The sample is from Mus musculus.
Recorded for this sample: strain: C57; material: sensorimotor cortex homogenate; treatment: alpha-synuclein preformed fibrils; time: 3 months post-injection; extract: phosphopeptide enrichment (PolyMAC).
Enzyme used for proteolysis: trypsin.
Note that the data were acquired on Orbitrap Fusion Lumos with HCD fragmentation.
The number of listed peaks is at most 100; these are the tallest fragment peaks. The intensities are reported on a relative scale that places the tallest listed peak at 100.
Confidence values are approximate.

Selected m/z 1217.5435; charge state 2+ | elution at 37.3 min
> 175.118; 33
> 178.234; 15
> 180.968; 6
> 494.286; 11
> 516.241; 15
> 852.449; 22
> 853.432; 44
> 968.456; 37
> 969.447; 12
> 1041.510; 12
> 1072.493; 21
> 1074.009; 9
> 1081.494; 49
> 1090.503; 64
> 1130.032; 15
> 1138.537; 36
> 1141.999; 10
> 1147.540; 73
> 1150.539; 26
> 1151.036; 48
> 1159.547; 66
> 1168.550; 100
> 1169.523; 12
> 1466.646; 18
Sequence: SLHRPFDDREAQELGS[Phospho]PEDR (good, 90%)
Calculated monoisotopic mass: 2433.0710 Da; Error: +0.6 ppm; Matched intensity: 41%; Backbone bonds with an ion: 5 of 19; Source protein: Rho guanine nucleotide exchange factor 2 (Arhgef2, Q60875); Position in protein: 916-935; Residues the ladder does not order: S1-R4, P5-D7, R9-S16, P17-D19
Fragment matches: 175.118 [y1+], 516.241 [y4+], 1466.646 [y12+], 494.286 [b4+], 853.432 [b7+], 968.456 [b8+], 1081.494 [b19-H3PO4++], 1168.550 [prec-H3PO4++]